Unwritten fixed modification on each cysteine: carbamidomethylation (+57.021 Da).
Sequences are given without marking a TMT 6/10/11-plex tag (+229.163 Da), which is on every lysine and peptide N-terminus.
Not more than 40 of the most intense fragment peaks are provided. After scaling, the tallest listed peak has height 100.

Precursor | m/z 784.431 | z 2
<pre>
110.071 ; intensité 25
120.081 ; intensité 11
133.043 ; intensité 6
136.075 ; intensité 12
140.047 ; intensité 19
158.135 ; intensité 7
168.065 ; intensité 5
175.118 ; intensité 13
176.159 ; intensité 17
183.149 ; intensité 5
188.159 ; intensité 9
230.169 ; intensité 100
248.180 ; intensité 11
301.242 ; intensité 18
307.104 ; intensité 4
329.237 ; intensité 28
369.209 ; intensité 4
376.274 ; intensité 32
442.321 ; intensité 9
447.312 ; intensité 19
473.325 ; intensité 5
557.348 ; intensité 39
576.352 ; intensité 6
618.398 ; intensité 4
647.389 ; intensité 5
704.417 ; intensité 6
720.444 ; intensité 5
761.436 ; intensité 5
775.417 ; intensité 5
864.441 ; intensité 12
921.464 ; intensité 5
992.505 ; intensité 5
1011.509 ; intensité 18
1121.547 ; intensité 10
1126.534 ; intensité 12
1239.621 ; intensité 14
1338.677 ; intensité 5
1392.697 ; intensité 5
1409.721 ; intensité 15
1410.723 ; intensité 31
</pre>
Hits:
1. VLDFGCAEAK: very high
Modifications: only the fixed ones; Molecular formula: C64[13C]8H116N14[15N]2O20S; Intensity explained: 65%; Bonds covered: 9 of 9; Measured neutral mass: 1566.847 Da
Peaks accounted for:
Imm-F: 120.081
Imm-C(cam): 133.043
intact tag: 230.169
a1+: 301.242
b1+: 329.237
y1+: 376.274
b2+: 442.321
y2+: 447.312
b3+: 557.348
y3+: 576.352
y4+: 647.389
b4+: 704.417
b5+: 761.436
prec-H2O++: 775.417
y6+: 864.441
b6+: 921.464
b7+: 992.505
y7+: 1011.509
b8+: 1121.547
y8+: 1126.534
y9+: 1239.621

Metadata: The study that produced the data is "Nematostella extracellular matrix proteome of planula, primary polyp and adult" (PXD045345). The sample was prepared from Nematostella vectensis. Sample details: material: decellularized mesoglea (extracellular matrix). Enzyme: trypsin. MS instrument: Q Exactive.